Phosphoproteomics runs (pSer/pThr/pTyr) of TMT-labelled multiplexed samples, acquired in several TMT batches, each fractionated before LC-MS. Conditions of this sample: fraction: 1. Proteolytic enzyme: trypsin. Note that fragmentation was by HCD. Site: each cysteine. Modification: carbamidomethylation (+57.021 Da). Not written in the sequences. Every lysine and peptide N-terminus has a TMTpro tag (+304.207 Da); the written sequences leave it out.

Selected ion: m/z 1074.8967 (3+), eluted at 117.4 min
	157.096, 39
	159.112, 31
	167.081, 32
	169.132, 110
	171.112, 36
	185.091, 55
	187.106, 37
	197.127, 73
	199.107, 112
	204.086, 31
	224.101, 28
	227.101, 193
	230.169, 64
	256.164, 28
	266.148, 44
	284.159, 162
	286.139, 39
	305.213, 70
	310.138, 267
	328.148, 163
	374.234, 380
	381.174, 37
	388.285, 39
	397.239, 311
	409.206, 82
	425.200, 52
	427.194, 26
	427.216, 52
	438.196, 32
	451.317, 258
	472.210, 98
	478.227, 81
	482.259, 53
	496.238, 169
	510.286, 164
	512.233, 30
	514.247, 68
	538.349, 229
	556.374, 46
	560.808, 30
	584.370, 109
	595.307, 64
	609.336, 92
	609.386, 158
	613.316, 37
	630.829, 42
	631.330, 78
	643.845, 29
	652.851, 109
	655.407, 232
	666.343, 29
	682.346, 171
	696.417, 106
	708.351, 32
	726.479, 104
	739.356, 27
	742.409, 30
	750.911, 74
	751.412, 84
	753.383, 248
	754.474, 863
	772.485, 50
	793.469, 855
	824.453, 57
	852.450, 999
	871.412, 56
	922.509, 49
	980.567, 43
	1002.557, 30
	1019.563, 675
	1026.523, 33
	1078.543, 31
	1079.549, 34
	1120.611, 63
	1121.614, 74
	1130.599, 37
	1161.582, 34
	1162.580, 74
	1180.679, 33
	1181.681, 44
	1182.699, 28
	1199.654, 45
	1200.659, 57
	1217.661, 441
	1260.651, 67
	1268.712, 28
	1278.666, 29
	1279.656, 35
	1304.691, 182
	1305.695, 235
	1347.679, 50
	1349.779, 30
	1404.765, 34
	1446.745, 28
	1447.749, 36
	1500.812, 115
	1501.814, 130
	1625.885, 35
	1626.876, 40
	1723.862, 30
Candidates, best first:
1. S(+79.97)PIAVPETVSVGSNPVSPTPEPSASK - secure
Modifications: phosphorylation on S1
Calculated mass: 3221.6718 Da
Explained intensity: 82%
Bond coverage: 17 of 25
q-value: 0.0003
Order taken from the database: P2-I3, P6-E7, T8-V9, S10-N14, P15-V16
Annotation: internal VG (157.096), internal VS-CO (159.112), internal SP-H2O (167.081), internal VP-CO (169.132), internal AV (171.112), internal SP (185.091), internal VS (187.106), internal VP (197.127), internal PT (199.107), internal PE (227.101), internal PVS-H2O (266.148), internal PVS (284.159), internal SPT (286.139), tag ion (305.213), internal PET-H2O (310.138), internal PET (328.148), y5 2+ (397.239), internal PTPE (425.200), internal VPET (427.216), y1 (451.317), b1 (472.210), internal PVSPT (482.259), y7 2+ (510.286), internal PETVS (514.247), y2 (538.349), y8 2+ (560.808), b3-H3PO4 (584.370), y9 2+ (609.336), y3 (609.386), internal PETVSV (613.316), y10-H2O 2+ (643.845), y10 2+ (652.851), b4-H3PO4 (655.407), b3 (682.346), y4 (696.417), y12 2+ (750.911), y12 2+ iso1 (751.412), b4 (753.383), b5-H3PO4 (754.474), y5 (793.469), a5 (824.453), b5 (852.450), y6 (922.509), b7-H3PO4 (980.567), y7 (1019.563), b7 (1078.543), b7 iso1 (1079.549), y8 (1120.611), y8 iso1 (1121.614), b8-H2O (1161.582), b9-H3PO4 (1180.679), b9-H3PO4 iso1 (1181.681), y9-H2O (1199.654), y9-H2O iso1 (1200.659), y9 (1217.661), b9-H2O (1260.651), b9 (1278.666), y10 (1304.691), y10 iso1 (1305.695), b10-H2O (1347.679), b11-H2O (1446.745), b11-H2O iso1 (1447.749), y12 (1500.812), y12 iso1 (1501.814)